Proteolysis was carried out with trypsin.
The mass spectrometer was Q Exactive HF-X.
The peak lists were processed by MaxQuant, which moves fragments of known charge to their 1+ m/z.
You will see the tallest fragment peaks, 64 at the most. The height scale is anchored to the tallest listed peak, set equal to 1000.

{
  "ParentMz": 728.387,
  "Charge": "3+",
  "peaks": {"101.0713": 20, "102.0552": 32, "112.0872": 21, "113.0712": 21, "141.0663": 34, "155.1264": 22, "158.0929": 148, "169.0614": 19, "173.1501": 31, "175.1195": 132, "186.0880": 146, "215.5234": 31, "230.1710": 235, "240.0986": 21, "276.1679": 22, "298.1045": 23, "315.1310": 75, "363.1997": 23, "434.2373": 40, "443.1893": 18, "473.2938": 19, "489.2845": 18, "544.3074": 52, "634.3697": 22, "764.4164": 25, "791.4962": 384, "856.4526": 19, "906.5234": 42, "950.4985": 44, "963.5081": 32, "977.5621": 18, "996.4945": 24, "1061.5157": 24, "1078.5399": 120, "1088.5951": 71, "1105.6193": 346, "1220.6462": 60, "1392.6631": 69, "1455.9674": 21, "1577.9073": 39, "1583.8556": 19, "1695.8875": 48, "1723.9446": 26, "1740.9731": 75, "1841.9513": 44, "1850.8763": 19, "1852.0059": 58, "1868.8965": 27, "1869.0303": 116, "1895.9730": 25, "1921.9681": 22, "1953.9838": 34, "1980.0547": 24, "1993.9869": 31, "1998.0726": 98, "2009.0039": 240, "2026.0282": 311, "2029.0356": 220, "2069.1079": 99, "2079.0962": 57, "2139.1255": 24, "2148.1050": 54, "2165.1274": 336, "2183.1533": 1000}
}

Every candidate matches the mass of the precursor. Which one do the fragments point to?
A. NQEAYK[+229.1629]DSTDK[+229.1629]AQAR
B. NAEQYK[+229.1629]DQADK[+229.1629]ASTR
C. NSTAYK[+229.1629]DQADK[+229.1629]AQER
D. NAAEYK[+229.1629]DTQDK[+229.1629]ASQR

Which one? B, NAEQYK[+229.1629]DQADK[+229.1629]ASTR.

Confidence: 99%
Assignments: [(2183.1533, "prec"), (791.4962, "y(5)"), (1105.6193, "y(8)"), (230.1710, "tag ion"), (158.0929, "a(2)"), (186.0880, "b(2)"), (175.1195, "y(1)"), (1078.5399, "b(7)"), (1869.0303, "y(12)"), (2069.1079, "y(14)"), (1998.0726, "y(13)"), (315.1310, "b(3)"), (1740.9731, "y(11)"), (1088.5951, "y(8)-NH3"), (1392.6631, "b(10)"), (1220.6462, "y(9)"), (1852.0059, "y(12)-NH3"), (544.3074, "y(8)-H2O^2"), (906.5234, "y(6)"), (434.2373, "y(4)"), (1577.9073, "y(10)"), (963.5081, "b(6)"), (102.0552, "imm(E)"), (1723.9446, "y(11)-NH3"), (764.4164, "internal QYK[+229.1629]D"), (1980.0547, "y(13)-H2O"), (1061.5157, "b(7)-NH3"), (363.1997, "y(3)"), (298.1045, "b(3)-NH3"), (276.1679, "y(2)"), (112.0872, "imm(R-NH3)"), (101.0713, "imm(Q)"), (169.0614, "b(2)-NH3"), (473.2938, "internal K[+229.1629]D"), (489.2845, "y(7)^2"), (443.1893, "b(4)"), (977.5621, "y(7)")]